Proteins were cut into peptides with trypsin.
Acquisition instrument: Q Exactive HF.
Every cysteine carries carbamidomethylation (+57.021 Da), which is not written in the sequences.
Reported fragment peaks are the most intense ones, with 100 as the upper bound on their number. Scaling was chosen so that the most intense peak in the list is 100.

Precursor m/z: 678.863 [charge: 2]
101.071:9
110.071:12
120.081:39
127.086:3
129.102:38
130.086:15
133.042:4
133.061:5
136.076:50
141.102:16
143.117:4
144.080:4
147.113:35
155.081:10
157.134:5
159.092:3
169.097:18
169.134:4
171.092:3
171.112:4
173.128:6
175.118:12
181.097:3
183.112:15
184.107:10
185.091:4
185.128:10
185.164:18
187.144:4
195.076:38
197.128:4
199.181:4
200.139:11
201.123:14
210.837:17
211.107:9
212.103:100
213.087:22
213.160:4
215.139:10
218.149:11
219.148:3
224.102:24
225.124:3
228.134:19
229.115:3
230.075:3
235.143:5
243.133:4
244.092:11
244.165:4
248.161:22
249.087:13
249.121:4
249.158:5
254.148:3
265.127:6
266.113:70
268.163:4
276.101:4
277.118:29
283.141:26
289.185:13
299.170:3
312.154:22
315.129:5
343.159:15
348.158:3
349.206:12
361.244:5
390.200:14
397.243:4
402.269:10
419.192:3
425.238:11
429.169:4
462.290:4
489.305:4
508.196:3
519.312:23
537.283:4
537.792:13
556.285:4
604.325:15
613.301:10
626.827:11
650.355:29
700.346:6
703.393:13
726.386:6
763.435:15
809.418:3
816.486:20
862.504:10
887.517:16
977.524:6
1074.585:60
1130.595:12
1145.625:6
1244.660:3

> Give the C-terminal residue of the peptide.
That is lysine (K).

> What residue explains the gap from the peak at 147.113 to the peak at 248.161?
The difference is 101.048, which corresponds to threonine (T), residue mass 101.048.

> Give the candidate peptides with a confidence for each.
NPAPDVIMGLTTK
P(correct): 99%

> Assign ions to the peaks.
* 147.113 = y1
* 248.161 = y2
* 349.206 = y3
* 462.290 = y4
* 519.312 = y5
* 650.355 = y6
* 763.435 = y7
* 862.504 = y8
* 977.524 = y9
* 1074.585 = y10
* 537.792 = y10++
* 1145.625 = y11
* 212.103 = b2
* 283.141 = b3
* 129.102 = y1-H2O
* 130.086 = y1-NH3
* 195.076 = b2-NH3
* 265.127 = b3-H2O
* 266.113 = b3-NH3
* 184.107 = a2
* 312.154 = internal PDV
* 425.238 = internal PDVI
* 556.285 = internal PDVIM
* 613.301 = internal PDVIMG

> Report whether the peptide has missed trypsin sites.
None.

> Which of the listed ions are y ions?
y1, y2, y3, y4, y5, y6, y7, y8, y9, y10 and y11.

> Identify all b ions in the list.
b2 and b3.